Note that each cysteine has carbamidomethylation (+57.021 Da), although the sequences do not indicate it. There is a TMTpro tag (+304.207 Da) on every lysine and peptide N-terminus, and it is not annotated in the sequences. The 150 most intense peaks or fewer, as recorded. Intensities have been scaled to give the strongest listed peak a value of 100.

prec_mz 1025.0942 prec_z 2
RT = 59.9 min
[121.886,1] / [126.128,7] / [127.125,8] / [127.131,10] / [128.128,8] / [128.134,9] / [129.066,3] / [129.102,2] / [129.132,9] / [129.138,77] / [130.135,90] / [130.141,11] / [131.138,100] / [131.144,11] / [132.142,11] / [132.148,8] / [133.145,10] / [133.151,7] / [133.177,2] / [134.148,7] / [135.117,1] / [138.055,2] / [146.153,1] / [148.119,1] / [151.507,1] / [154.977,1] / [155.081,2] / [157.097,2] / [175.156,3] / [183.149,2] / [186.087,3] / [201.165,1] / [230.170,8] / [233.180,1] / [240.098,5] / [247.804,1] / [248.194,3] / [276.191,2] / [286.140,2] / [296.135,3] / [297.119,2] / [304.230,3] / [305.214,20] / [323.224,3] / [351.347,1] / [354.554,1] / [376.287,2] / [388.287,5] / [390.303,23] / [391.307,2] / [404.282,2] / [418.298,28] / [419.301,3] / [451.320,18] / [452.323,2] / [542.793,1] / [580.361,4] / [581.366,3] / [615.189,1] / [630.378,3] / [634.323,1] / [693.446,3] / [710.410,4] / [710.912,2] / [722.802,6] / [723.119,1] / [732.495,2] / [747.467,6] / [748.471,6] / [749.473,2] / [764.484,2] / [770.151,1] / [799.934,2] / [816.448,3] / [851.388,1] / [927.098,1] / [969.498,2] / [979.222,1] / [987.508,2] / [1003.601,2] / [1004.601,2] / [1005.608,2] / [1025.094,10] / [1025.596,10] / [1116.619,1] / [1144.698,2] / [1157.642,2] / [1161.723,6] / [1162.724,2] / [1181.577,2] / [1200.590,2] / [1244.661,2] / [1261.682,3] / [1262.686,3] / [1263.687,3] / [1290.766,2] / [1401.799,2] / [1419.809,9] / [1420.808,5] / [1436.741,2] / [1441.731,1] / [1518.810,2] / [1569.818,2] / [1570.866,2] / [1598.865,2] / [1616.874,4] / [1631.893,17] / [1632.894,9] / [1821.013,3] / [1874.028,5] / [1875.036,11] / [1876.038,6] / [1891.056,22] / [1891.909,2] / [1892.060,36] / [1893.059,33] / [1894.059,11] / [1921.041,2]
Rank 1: IPDEELRQALEK
P(correct): 99%
Elemental formula: C78[13C]14H155N19[15N]4O28
Precursor error: -1.2 ppm
Matched intensity: 68%
Bond coverage: 9 of 11
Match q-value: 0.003
Observed mass: 2048.174 Da
Fragment annotation: reporter ion 126.128, reporter ion 127.125, reporter ion 127.131, reporter ion 128.128, reporter ion 128.134, reporter ion 129.132, reporter ion 129.138, reporter ion 130.135, reporter ion 130.141, reporter ion 131.138, reporter ion 131.144, reporter ion 132.142, reporter ion 132.148, reporter ion 133.145, reporter ion 133.151, reporter ion 134.148, whole tag 305.214, a1+ 390.303, a1+ isotope 391.307, b1+ 418.298, b1+ isotope 419.301, y1+ 451.320, y1+ isotope 452.323, y2+ 580.361, b3+ 630.378, y3+ 693.446, y9++ 710.410, y9++ isotope 710.912, y4+ 764.484, b11++ 799.934, y11++ 816.448, prec++ 1025.094, prec++ isotope 1025.596, y7-NH3+ 1144.698, b7+ 1157.642, y7+ 1161.723, y7+ isotope 1162.724, y8+ 1290.766, y9-H2O+ 1401.799, y9+ 1419.809, y9+ isotope 1420.808, a11+ 1570.866, b11+ 1598.865, y11+ 1631.893, y11+ isotope 1632.894

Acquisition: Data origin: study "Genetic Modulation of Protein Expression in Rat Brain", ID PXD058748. The sample was prepared from Rattus norvegicus. Recorded for this sample: material: whole brain. Cleavage enzyme: trypsin. Recorded with HCD fragmentation (instrument: Orbitrap Fusion).